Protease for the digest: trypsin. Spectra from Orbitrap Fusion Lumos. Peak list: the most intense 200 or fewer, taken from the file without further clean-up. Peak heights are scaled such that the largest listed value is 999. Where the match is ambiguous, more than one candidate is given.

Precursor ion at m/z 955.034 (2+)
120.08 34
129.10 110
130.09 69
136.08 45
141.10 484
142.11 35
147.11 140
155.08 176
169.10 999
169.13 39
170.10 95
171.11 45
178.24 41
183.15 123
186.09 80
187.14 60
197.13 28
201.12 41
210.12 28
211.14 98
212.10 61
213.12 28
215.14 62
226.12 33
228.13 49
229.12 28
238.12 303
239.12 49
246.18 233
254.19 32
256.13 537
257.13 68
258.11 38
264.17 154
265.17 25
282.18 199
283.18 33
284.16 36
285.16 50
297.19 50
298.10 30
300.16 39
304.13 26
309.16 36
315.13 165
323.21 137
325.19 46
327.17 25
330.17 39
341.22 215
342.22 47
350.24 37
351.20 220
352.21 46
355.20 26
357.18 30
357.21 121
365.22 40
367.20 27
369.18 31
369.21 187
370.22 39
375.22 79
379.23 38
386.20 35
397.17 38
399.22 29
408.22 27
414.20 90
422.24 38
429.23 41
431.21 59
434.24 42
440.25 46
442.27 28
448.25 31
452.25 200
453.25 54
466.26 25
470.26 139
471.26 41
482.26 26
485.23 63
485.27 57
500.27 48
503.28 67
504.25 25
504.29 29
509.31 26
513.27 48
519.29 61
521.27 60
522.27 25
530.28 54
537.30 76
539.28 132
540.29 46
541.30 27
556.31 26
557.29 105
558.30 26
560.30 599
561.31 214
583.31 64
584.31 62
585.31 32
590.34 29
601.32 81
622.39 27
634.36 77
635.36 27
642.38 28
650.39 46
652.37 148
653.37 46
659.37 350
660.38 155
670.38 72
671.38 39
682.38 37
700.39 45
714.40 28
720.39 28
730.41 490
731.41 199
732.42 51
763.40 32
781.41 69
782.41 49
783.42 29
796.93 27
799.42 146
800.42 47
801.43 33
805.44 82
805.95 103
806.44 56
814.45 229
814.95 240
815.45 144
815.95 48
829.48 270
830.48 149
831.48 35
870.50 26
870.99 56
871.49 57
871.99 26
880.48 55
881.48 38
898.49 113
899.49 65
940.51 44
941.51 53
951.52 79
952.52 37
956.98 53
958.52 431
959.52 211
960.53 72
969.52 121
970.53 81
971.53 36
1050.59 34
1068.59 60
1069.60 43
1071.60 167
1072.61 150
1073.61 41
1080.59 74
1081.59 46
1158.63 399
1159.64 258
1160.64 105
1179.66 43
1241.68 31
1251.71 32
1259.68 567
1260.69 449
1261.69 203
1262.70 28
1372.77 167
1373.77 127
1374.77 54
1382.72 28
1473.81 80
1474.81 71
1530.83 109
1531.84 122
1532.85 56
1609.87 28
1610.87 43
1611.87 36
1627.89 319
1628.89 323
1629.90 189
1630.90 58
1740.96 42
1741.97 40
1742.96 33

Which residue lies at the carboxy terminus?
Lysine, symbol K.

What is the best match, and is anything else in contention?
{"APLPGTITSIEVAVGQEVK": 0.99}

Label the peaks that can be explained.
147.11 is y1; 246.18 is y2; 375.22 is y3; 503.28 is y4; 560.30 is y5; 659.37 is y6; 730.41 is y7; 829.48 is y8; 958.52 is y9; 1071.60 is y10; 1158.63 is y11; 1259.68 is y12; 1372.77 is y13; 1473.81 is y14; 1530.83 is y15; 1627.89 is y16; 814.45 is y16++; 1740.96 is y17; 870.99 is y17++; 169.10 is b2; 282.18 is b3; 379.23 is b4; 537.30 is b6; 650.39 is b7; 1080.59 is b11; 1179.66 is b12; 129.10 is y1-H2O; 130.09 is y1-NH3; 357.21 is y3-H2O; 485.27 is y4-H2O; 940.51 is y9-H2O; 1241.68 is y12-H2O; 1609.87 is y16-H2O; 1610.87 is y16-NH3; 805.44 is y16-H2O++; 264.17 is b3-H2O; 519.29 is b6-H2O; 141.10 is a2; 254.19 is a3; 509.31 is a6; 622.39 is a7; 155.08 is internal PG; 171.11 is internal VA; 183.15 is internal PL-CO; 186.09 is internal GQ; 187.14 is internal TI-CO; 197.13 is internal TI-H2O; 201.12 is internal SI; 211.14 is internal PL; 215.14 is internal TI; 228.13 is internal AVG; 229.12 is internal EV; 238.12 is internal PGT-H2O; 256.13 is internal PGT; 258.11 is internal QE; 285.16 is internal VGQ; 300.16 is internal EVA; 315.13 is internal GQE; 330.17 is internal SIE; 357.18 is internal QEV; 365.22 is internal PLPG; 369.21 is internal LPGT; 399.22 is internal EVAV; 414.20 is internal VGQE; 429.23 is internal SIEV; 431.21 is internal TSIE; 466.26 is internal PLPGT; 470.26 is internal PGTIT; 557.29 is internal PGTITS; 142.11 is a2 M+1; 170.10 is b2 M+1; 239.12 is internal PGT-H2O M+1; 257.13 is internal PGT M+1; 265.17 is b3-H2O M+1; 283.18 is b3 M+1; 370.22 is internal LPGT M+1; 471.26 is internal PGTIT M+1; 504.29 is y4 M+1; 558.30 is internal PGTITS M+1; 561.31 is y5 M+1; 660.38 is y6 M+1; 731.41 is y7 M+1; 732.42 is y7 M+2; 805.95 is y16-H2O++ M+1; 806.44 is y16-H2O++ M+2; 814.95 is y16++ M+1; 815.45 is y16++ M+2; 815.95 is y16++ M+3; 830.48 is y8 M+1; 831.48 is y8 M+2; 871.49 is y17++ M+1; 871.99 is y17++ M+2; 941.51 is y9-H2O M+1; 959.52 is y9 M+1; 960.53 is y9 M+2; 1072.61 is y10 M+1; 1073.61 is y10 M+2; 1081.59 is b11 M+1; 1159.64 is y11 M+1; 1160.64 is y11 M+2; 1260.69 is y12 M+1; 1261.69 is y12 M+2; 1262.70 is y12 M+3; 1373.77 is y13 M+1; 1374.77 is y13 M+2; 1474.81 is y14 M+1; 1531.84 is y15 M+1; 1532.85 is y15 M+2; 1611.87 is y16-NH3 M+1; 1628.89 is y16 M+1; 1629.90 is y16 M+2; 1630.90 is y16 M+3; 1741.97 is y17 M+1; 1742.96 is y17 M+2

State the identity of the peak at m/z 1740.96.
At m/z 1740.96: y17, corresponding to the last 17 residues (LPGTITSIEVAVGQEVK), charge 1+.

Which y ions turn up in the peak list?
y1, y2, y3, y4, y5, y6, y7, y8, y9, y10, y11, y12, y13, y14, y15, y16 and y17.

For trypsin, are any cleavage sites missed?
No, none.

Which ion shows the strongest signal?
The signal at m/z 169.10 corresponds to b2, namely the first 2 residues (AP), charge 1+.